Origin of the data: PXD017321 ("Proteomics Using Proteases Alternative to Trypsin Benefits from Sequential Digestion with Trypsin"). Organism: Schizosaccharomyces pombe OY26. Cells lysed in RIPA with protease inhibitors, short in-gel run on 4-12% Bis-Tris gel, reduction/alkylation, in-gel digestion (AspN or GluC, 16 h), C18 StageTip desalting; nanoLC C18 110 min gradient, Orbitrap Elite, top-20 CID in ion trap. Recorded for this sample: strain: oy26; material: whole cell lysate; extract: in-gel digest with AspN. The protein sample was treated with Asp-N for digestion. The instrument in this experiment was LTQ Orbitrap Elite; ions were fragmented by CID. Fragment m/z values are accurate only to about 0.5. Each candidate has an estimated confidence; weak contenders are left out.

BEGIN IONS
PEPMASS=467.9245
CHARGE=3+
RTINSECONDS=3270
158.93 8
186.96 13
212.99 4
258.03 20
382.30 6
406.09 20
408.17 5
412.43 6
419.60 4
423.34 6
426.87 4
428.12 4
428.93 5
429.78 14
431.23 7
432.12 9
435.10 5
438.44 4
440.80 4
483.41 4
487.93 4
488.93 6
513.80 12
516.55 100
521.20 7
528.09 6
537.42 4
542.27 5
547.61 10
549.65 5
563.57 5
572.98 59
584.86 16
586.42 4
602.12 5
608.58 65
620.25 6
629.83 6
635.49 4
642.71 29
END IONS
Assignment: DAAIGILKHAQQH
Match probability: 99%
Other contenders: nothing close
Modified residues: none; Calculated monoisotopic mass: 1400.7524 Da; Intensity explained: 62%; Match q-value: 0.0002; Species: Schizosaccharomyces pombe; Observed mass: 1400.752 Da
Peak annotations: y9^2+ = 516.55, y11^2+ = 608.58, y10^2+ = 572.98, y11^3+ = 406.09, b3 = 258.03, y12^3+ = 429.78, b2 = 186.96, a2 = 158.93, y7^2+ = 431.23, y5 = 620.25, b5 = 428.12